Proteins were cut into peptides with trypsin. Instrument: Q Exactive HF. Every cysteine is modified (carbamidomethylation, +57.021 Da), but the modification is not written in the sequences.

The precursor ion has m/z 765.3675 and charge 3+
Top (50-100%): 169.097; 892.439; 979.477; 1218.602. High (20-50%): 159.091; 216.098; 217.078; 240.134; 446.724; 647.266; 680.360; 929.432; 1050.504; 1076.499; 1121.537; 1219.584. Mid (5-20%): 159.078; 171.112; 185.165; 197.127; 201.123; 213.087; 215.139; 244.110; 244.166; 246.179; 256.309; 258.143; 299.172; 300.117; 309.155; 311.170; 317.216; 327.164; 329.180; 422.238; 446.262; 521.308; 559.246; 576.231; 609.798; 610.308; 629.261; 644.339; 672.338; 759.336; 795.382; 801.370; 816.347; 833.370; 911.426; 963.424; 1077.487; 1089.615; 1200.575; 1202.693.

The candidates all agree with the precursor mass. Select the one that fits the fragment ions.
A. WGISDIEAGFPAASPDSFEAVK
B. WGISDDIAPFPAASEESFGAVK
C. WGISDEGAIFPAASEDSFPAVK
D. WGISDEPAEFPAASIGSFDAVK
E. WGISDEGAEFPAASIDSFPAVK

Best fit: A
Matched b and y ions stand at 18 for A, 5 for B, 14 for C, 4 for D and 5 for E.

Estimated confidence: near certain
Annotated peaks:
- 892.44: y8
- 169.10: int PA
- 1218.60: y12
- 979.48: y9
- 1050.50: y10
- 240.13: int PAA
- 1121.54: y11
- 1076.50: b10
- 680.36: y6
- 929.43: b9
- 647.27: int PDSFEA
- 159.09: immonium W
- 446.72: y8++
- 795.38: y7
- 1200.58: y12-H2O
- 609.80: y12++
- 244.11: b2
- 559.25: b5
- 911.43: b9-H2O
- 327.16: int PAAS
- 801.37: b7
- 576.23: int PDSFE
- 317.22: y3
- 446.26: y4
- 171.11: int GI
- 300.12: int SPD
- 258.14: int GIS
- 201.12: int IS
- 644.34: a6
- 672.34: b6
- 213.09: int PD
- 246.18: y2